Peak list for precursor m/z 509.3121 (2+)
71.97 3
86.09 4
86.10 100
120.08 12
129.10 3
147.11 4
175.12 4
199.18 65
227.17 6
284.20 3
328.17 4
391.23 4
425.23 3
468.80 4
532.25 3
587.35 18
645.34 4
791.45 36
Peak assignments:
y1 147.11
y3 391.23
y5 587.35
y7 791.45
b2 227.17
b3 284.20
y1-H2O 129.10
a2 199.18
PVM internal 328.17
immonium L/I 86.10
immonium F 120.08
Best candidate: LIGFPVMIK (high, 99%)
Modifications: none | Formula: C50H84N10O10S | Mass error: +0.4 ppm | Intensity explained: 91% | Protein's organism: Saccharomyces cerevisiae | Observed mass: 1016.610 Da | Order not fixed by the main ion series: P5-V6, M7-I8

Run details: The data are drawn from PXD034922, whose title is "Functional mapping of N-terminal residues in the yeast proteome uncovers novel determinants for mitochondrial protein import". Species: Saccharomyces cerevisiae. Recorded for this sample: strain: BY4741; material: cells; genotype: NAT3-protein A tagged; treatment: bait Nat3p (NatB); extract: IgG affinity purification of translating ribosomes (sel-TRAP). Digestion enzyme: trypsin. Data were collected with HCD fragmentation on Q Exactive.